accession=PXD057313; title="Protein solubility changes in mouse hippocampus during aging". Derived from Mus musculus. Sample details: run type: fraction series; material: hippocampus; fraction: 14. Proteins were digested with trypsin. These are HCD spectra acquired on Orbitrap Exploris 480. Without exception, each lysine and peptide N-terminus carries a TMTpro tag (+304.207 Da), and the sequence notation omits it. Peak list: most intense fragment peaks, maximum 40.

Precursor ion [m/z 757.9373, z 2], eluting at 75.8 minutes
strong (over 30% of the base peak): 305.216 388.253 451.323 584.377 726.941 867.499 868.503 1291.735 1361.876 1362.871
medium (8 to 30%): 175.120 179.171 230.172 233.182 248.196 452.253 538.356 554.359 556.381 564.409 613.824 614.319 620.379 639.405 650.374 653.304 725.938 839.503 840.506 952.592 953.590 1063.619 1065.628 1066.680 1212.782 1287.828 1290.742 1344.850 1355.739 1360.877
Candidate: M(ox)PVPMTSK - confident, 99%
Calculated mass: 1513.8494 Da
Cleavages seen: 5 of 7
Stretches of unproven order: P2-V3, P4-M5
Annotated peaks: 305.216 is cleaved tag | 451.323 is y(1) | 452.253 is b(1) | 538.356 is y(2) | 584.377 is b(3)-CH4SO | 620.379 is a(3) | 639.405 is y(3) | 725.938 is parent-CH4SO++ | 867.499 is y(5) | 1063.619 is y(7)